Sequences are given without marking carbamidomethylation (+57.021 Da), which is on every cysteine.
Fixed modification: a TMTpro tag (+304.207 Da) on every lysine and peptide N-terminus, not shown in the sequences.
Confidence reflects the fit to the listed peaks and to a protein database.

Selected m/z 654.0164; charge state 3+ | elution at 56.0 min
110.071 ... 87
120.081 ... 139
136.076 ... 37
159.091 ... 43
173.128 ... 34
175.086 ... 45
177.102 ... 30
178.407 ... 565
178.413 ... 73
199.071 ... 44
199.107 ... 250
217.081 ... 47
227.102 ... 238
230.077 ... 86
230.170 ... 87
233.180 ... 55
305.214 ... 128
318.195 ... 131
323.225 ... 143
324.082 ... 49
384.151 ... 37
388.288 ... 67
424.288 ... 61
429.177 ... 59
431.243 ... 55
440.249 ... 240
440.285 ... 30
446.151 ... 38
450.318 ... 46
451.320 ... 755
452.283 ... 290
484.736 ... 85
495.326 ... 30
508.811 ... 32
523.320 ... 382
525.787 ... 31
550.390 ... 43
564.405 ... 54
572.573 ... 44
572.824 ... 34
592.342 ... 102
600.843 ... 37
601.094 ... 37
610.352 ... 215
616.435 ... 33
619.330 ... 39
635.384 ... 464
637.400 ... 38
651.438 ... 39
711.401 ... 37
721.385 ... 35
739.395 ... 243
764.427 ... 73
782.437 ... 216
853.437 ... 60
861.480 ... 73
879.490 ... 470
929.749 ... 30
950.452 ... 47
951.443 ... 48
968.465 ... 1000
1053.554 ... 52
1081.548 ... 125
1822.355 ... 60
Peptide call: FASENDLPEW[Oxidation]K
Conf.: toss-up
Lower-ranked matches: -
Assigned peaks: {"y1 +K": 451.32, "y3 +EW[Oxidation]": 782.44, "y4 +P": 879.49, "y4(2+)": 440.25, "b1 +F": 452.28, "b2 +A": 523.32, "b3 +S": 610.35, "b4 +E": 739.40, "b5 +N": 853.44, "b6 +D": 968.47, "b7 +L": 1081.55, "y2-H2O": 635.38, "y3-H2O": 764.43, "y4-H2O": 861.48, "y4-H2O(2+)": 431.24, "b3-H2O": 592.34, "b4-H2O": 721.39, "b6-H2O": 950.45, "b6-NH3": 951.44, "a1": 424.29, "a2": 495.33, "a4": 711.40, "a7": 1053.55, "int SE-H2O": 199.07, "int PE-CO": 199.11, "int SE": 217.08, "int PE": 227.10, "int ND": 230.08, "int PEW[Oxidation]": 429.18, "int SEND": 446.15, "immonium F": 120.08, "immonium W": 159.09, "whole tag": 305.21}

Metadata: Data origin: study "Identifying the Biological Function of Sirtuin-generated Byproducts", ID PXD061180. Sample from Homo sapiens. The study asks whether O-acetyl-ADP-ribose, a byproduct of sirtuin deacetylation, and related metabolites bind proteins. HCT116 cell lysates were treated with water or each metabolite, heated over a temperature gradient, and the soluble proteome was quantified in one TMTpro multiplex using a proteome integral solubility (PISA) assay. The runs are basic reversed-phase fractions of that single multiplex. Conditions of this sample: strain: HCT116; material: cell lysate; extract: soluble fraction after 48-58 °C heat gradient; multiplexed treatments: water control, O-acetyl-ADP-ribose, ADP-ribose, nicotinamide, NAD, AMP (1 mM each). Proteolysis was carried out with trypsin. The mass spectrometer used was Orbitrap Fusion Lumos, with HCD as the fragmentation method.